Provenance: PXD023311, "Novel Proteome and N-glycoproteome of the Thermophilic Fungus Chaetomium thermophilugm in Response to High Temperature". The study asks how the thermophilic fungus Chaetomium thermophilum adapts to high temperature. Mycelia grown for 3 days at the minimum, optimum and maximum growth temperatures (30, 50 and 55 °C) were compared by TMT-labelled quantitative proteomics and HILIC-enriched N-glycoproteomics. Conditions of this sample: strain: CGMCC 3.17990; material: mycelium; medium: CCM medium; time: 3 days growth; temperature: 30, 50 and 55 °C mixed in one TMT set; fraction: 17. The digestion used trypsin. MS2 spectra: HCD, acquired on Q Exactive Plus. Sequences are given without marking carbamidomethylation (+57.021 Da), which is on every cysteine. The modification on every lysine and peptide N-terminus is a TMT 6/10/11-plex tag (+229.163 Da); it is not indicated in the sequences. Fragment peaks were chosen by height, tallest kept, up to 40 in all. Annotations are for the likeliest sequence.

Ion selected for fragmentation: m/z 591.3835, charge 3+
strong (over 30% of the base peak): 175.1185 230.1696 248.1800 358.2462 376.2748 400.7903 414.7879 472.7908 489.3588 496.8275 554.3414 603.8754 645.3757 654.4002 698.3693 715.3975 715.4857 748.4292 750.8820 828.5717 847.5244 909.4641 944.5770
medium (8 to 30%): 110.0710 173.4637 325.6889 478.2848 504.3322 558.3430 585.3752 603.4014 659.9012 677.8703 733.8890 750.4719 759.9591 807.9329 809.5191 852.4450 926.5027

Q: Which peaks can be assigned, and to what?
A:
376.2748  y1+
504.3322  y2+
603.4014  y3+
750.4719  y4+
847.5244  y5+
944.5770  y6+
472.7908  y6++
715.4857  b2+
358.2462  b2++
828.5717  b3+
414.7879  b3++
585.3752  b6++
230.1696  intact tag

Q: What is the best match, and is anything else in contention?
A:
1. KQIPPFVQK | 0.99

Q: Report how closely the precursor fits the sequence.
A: By calculation the m/z is 591.3849, which means an error of -2.4 ppm.

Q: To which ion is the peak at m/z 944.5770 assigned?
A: The ion observed at m/z 944.5770 is y6+. It represents the last 6 residues (PPFVQK), charge 1+.

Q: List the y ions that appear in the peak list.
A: y1, y2, y3, y4, y5 and y6.

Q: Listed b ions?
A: b2, b3 and b6.